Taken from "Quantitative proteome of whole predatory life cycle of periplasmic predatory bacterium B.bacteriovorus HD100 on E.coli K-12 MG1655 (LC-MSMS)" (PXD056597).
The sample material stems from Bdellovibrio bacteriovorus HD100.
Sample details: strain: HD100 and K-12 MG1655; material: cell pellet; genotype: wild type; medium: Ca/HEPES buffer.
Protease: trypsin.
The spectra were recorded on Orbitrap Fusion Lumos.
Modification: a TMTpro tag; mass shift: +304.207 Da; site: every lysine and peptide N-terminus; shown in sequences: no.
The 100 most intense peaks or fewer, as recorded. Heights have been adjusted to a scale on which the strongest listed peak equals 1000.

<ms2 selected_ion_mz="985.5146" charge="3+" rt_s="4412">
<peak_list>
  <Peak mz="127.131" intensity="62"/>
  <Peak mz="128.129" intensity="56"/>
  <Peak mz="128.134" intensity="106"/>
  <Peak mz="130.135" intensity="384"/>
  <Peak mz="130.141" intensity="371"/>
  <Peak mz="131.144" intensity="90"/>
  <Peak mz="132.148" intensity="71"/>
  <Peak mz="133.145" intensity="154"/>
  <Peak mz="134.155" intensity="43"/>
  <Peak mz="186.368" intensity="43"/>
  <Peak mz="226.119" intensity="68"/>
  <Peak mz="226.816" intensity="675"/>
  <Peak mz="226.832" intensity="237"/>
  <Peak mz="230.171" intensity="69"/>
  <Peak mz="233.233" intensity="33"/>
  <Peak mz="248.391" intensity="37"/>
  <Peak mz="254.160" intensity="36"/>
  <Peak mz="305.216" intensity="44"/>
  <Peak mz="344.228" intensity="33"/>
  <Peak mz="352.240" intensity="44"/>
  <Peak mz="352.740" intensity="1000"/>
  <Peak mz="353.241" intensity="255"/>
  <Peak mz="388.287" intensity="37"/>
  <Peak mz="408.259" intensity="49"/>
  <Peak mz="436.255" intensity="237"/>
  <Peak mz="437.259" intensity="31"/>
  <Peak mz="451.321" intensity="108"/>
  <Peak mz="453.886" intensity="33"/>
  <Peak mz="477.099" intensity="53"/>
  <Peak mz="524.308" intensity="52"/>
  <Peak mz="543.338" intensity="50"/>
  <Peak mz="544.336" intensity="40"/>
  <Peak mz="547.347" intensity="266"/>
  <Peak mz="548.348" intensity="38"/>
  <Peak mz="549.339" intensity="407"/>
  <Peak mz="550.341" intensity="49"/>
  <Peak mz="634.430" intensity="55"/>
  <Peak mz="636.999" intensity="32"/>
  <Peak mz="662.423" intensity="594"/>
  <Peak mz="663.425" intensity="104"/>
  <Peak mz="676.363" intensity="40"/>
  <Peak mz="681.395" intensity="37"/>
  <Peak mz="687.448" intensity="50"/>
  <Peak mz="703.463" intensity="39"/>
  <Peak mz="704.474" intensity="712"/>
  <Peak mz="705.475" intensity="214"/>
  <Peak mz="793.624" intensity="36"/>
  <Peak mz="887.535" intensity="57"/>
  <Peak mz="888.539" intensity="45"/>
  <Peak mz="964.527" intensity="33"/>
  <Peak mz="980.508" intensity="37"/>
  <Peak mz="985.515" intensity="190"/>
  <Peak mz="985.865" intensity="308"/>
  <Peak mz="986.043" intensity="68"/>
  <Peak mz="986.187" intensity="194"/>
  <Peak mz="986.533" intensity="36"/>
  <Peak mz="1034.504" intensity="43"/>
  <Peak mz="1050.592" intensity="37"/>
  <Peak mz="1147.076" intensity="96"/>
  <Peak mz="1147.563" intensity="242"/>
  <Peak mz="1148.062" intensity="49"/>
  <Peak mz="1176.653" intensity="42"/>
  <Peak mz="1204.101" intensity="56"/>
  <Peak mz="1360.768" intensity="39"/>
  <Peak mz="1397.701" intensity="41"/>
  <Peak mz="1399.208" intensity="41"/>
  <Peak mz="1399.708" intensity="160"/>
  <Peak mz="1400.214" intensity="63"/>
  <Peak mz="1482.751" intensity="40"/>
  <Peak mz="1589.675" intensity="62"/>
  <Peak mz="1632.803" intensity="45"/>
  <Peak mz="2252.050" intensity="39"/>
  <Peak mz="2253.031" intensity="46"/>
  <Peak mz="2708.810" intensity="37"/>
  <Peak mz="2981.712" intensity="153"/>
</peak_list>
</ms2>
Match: MLLPQYDENGEAIEVEDPRK, probability 0.99
Modified residues: only the fixed ones | Formula: C117[13C]14H210N28[15N]4O42S | Calculated monoisotopic mass: 2953.5352 Da | Intensity explained: 63% | Bond coverage: 10 of 19 | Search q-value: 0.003 | Protein's organism: Bdellovibrio bacteriovorus | Measured neutral mass: 2953.522 Da | Residues the ladder does not order: P4-Q5, D7-E11, A12-I13, V15-D17, P18-R19
Identified fragments:
| m/z | ion |
|---|---|
| 451.32 | y1 |
| 704.47 | y3 |
| 352.74 | y3^2 |
| 524.31 | y6^2 |
| 1176.65 | y7 |
| 1360.77 | y9 |
| 1034.50 | y15^2 |
| 1147.08 | y17^2 |
| 436.26 | b1 |
| 549.34 | b2 |
| 662.42 | b3 |
| 887.54 | b5 |
| 1050.59 | b6 |
| 687.45 | y3-NH3 |
| 344.23 | y3-NH3^2 |
| 408.26 | a1 |
| 634.43 | a3 |
| 985.52 | p^3 |
| 226.12 | int. PQ |
| 254.16 | int. PR |
| 305.22 | tag ion |
| 127.13 | tag reporter |
| 128.13 | tag reporter |
| 128.13 | tag reporter |
| 130.14 | tag reporter |
| 130.14 | tag reporter |
| 131.14 | tag reporter |
| 132.15 | tag reporter |
| 133.15 | tag reporter |
| 134.16 | tag reporter |
| 353.24 | y3^2 13C |
| 437.26 | b1 13C |
| 550.34 | b2 13C |
| 663.43 | b3 13C |
| 705.48 | y3 13C |
| 888.54 | b5 13C |